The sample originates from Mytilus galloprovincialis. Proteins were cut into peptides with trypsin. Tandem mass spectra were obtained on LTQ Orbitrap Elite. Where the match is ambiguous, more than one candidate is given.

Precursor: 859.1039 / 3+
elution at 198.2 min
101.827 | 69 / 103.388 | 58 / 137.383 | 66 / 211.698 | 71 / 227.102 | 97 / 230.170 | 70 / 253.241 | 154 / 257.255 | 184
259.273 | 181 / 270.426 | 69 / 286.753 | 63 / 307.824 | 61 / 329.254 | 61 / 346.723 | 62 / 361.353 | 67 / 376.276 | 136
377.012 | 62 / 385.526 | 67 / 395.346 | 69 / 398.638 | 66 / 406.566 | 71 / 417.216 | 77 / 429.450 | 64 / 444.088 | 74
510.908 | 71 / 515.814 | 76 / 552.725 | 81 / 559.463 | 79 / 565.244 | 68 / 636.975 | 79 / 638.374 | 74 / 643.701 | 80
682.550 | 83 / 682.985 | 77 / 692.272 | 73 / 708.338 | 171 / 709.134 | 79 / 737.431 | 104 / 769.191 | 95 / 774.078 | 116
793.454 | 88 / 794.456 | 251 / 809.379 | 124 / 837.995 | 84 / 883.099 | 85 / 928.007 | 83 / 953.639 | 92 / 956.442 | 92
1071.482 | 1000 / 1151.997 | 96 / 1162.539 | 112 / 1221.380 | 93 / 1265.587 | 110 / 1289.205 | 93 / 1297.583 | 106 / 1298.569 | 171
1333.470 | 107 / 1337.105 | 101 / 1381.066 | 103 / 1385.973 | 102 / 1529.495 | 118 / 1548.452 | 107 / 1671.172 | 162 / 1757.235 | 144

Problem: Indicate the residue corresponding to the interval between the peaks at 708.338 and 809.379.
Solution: The match is threonine (T): gap 101.041, residue mass 101.048.

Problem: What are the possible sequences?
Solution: (+229.16)-FTDDTFDPEQAATIGVDFK(+229.16)
Confidence: 99%

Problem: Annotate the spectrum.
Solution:
1071.482 b7
794.456 y5
708.338 b4
376.276 y1
809.379 b5
1297.583 b9
737.431 y4
956.442 b6
638.374 y3
230.170 tag ion

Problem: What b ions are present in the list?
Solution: b4, b5, b6, b7 and b9.

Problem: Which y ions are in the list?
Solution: y1, y3, y4 and y5.